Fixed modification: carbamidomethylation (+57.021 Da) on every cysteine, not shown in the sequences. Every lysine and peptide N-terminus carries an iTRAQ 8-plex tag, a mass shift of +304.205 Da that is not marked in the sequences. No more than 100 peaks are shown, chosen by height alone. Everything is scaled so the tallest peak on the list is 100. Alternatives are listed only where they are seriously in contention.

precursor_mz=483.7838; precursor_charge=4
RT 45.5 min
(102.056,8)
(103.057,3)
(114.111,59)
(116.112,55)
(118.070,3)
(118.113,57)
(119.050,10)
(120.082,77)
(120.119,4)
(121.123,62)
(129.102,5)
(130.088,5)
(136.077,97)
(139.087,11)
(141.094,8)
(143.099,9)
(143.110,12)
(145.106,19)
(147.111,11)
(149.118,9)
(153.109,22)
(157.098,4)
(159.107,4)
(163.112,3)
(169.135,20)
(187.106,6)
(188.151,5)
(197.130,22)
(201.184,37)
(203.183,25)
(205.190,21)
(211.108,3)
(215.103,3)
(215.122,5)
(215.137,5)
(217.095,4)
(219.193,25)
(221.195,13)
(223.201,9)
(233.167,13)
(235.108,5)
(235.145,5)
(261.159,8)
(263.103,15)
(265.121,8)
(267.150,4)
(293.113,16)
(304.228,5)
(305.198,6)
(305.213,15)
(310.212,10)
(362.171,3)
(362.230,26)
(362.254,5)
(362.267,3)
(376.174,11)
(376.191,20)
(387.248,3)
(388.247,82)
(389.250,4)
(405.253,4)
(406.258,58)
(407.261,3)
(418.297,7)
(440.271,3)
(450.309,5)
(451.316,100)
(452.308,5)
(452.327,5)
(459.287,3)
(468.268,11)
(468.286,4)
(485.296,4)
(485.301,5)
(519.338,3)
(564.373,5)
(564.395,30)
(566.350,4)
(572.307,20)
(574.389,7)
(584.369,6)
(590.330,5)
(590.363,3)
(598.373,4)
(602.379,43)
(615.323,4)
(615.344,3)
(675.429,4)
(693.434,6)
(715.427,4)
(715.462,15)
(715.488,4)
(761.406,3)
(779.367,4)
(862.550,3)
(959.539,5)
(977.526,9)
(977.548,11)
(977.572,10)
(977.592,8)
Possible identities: {"TPVLFDVYEIK": "confident, 99%"}
Modifications: only the fixed ones | Precursor mass error: -8.7 ppm | Backbone bonds with an ion: 9 of 10 | Protein: Annexin (ANXA11, A0ABI7Z3U0) | Observed mass: 1931.106 Da | Order taken from the database: V7-Y8
Identified fragments: 451.316 [y1], 136.077 [immonium Y], 121.123 [reporter ion], 114.111 [reporter ion], 406.258 [b1], 118.113 [reporter ion], 116.112 [reporter ion], 602.379 [b3], 564.395 [y2], 572.307 [int PVLFD], 715.462 [b4], 305.213 [cleaved tag], 977.572 [b6], 310.212 [int PVL], 574.389 [a3], 693.434 [y3], 584.369 [b3-H2O], 959.539 [b6-H2O], 675.429 [y3-H2O], 715.427 [y9++], 120.119 [reporter ion], 407.261 [b1 iso1], 862.550 [b5], 362.171 [int FDV]

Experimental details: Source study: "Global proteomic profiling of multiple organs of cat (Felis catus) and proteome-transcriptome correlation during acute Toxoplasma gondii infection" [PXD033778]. In terms of species, the sample is from Felis catus. Tissue lysed in urea/thiourea, trypsin digestion, 8-plex iTRAQ labelling, SCX into 20 fractions, nanoLC on C18, TripleTOF 5600 data-dependent acquisition. Sample details: time: 7 days post-infection. Digestion protease: trypsin. Instrument used: TripleTOF 5600.